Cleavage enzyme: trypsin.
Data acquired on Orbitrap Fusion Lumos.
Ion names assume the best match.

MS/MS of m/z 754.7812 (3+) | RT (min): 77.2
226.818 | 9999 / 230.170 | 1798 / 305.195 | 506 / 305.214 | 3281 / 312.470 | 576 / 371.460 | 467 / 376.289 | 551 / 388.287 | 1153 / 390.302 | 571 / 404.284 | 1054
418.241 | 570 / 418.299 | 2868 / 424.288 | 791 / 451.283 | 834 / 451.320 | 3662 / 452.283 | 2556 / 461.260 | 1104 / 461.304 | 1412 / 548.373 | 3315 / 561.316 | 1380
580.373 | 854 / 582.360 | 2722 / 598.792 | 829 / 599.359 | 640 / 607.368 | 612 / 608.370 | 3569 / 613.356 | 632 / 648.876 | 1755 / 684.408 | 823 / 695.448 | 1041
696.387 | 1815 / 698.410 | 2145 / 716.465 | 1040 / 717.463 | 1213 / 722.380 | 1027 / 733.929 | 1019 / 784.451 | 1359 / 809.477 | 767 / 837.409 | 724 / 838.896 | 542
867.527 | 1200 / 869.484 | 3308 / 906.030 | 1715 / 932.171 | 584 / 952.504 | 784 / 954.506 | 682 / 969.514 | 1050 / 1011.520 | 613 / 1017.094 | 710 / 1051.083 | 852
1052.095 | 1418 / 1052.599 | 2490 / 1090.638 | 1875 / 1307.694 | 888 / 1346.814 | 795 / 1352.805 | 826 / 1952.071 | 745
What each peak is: y1 +K(tmtpro) = 451.32, y2 +M = 582.36, y3 +I = 695.45, y5 +AT = 867.53, y11^2 = 906.03, b1 +(tmtpro)-F = 452.28, b5^2 = 613.36, b6^2 +A = 648.88, b7^2 +V = 698.41, b8^2 +A = 733.93, b9^2 +T = 784.45, a1 = 424.29, tag ion = 305.21
Proposed peptide: (tmtpro)-FPN(deam)K(tmtpro)EAVATIMK(tmtpro)
Assignment confidence: probable
PTMs: a TMTpro tag on the N-terminus, deamidation on N3, a TMTpro tag on K4 and a TMTpro tag on K12
Monoisotopic mass: 2261.3275 Da
Precursor error: -2.5 ppm
Explained intensity: 28%
Bonds covered: 8 of 11
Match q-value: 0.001
Source protein: Large ribosomal subunit protein bL17 (rplQ, Q6MJ37)
Location: 71-82
Species: Bdellovibrio bacteriovorus
Measured neutral mass: 2261.322 Da
Residues the ladder does not order: P2-E5